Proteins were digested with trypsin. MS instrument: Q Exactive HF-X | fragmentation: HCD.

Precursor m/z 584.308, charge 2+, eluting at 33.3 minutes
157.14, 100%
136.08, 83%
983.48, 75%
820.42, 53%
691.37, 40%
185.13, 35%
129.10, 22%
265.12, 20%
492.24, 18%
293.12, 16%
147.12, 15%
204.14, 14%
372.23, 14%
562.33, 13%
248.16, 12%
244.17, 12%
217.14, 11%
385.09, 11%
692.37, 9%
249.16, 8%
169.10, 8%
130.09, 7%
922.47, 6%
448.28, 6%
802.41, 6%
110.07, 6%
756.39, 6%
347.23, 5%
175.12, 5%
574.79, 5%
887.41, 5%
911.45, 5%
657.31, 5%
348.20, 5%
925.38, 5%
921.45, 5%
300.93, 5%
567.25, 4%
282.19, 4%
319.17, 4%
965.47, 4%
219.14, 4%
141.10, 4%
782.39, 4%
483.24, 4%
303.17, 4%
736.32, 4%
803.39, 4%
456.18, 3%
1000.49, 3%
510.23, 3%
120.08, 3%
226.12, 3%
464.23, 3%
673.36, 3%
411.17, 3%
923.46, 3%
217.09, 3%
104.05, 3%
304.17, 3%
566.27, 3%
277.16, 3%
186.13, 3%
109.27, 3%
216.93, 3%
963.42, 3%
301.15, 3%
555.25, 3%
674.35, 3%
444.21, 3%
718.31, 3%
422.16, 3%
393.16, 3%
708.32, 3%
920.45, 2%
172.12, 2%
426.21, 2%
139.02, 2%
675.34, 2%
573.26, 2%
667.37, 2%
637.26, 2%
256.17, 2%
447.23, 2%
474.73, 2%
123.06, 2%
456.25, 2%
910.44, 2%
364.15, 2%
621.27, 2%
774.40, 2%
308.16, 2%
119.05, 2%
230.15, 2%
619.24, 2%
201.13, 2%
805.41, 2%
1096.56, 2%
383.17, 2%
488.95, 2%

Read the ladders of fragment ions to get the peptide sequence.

The 2+ precursor at m/z 584.308 corresponds to a neutral mass of 1166.601 Da.

From the C-terminus, the y series, with water plus one proton (19.018) as its origin:
y1 147.12: +128.10 = K
y2 248.16: +101.04 = T
y3 347.23: +99.07 = V
y4 448.28: +101.05 = T
y5 562.33: +114.05 = N
y6 691.37: +129.04 = E
y7 820.42: +129.05 = E
y8 983.48: +163.06 = Y
y9 1096.56: +113.08 = L/I
Step from the last y ion to MH+: 71.05 = A

Start at 1.007 (a proton) and follow the b series from the N-terminus:
b2 185.13: +184.12 = perhaps A + L/I (order unknown)
b3 348.20: +163.07 = Y
b? 920.45: +572.25 = residues not identified by this step
Taking water and the last b ion from MH+ leaves 229.15 = perhaps K + T (order unknown)

The peptide matched here is ALYEENTVTK; its mass is calculated as 1166.582 Da. Caveat: nothing in these steps tells L from I.

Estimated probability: 99%
Matched peaks: 129.10 (y1-H2O); 130.09 (y1-NH3); 136.08 (immonium Y); 147.12 (y1); 157.14 (a2); 185.13 (b2); 201.13 (TV internal); 230.15 (y2-H2O); 248.16 (y2); 249.16 (LY-CO internal); 265.12 (YE-CO internal); 277.16 (LY internal); 293.12 (YE internal); 347.23 (y3); 348.20 (b3); 422.16 (YEE internal); 444.21 (ENTV internal); 448.28 (y4); 483.24 (y8-H2O 2+); 492.24 (y8 2+); 562.33 (y5); 673.36 (y6-H2O); 674.35 (y6-NH3); 691.37 (y6); 802.41 (y7-H2O); 803.39 (y7-NH3); 820.42 (y7); 920.45 (b8); 965.47 (y8-H2O); 983.48 (y8); 1096.56 (y9)